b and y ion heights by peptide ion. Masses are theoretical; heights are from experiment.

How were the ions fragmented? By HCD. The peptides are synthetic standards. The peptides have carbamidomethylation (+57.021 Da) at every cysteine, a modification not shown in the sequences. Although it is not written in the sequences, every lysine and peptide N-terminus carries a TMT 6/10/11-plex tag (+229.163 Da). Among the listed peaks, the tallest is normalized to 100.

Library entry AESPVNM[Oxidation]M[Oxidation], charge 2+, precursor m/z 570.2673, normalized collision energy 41
166.053 19% "y1"
301.207 18% "b1"
313.089 15% "y2"
427.132 5% "y3"
430.250 44% "b2"
517.282 100% "b3"
614.335 12% "b4"
713.403 43% "b5"
827.446 28% "b6"

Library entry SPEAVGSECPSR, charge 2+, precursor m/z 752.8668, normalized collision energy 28
175.119 29% "y1"
317.202 100% "b1"
359.204 10% "y3"
519.234 40% "y4"
543.298 15% "b3"
594.769 14% "y11^2"
614.335 11% "b4"
648.277 2% "y5"
713.403 13% "b5"
770.425 4% "b6"
792.331 12% "y7"
857.457 2% "b7"
891.399 4% "y8"
962.436 9% "y9"
986.499 13% "b8"
1146.530 6% "b9"
1188.531 25% "y11"
1330.615 2% "b11"

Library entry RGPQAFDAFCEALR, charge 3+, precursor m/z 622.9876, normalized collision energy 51
175.119 75% "y1"
193.639 11% "b1^2"
222.150 2% "b2^2"
270.676 7% "b3^2"
288.203 7% "y2"
334.706 16% "b4^2"
359.240 15% "y3"
370.224 7% "b5^2"
386.271 14% "b1"
443.758 8% "b6^2"
488.283 10% "y4"
501.272 100% "b7^2"
536.790 16% "b8^2"
540.346 39% "b3"
610.325 2% "b9^2"
648.313 12% "y5"
668.404 10% "b4"
739.441 5% "b5"
795.382 5% "y6"
866.419 12% "y7"
981.446 4% "y8"
1001.537 20% "b7"
1072.574 4% "b8"
1128.514 2% "y9"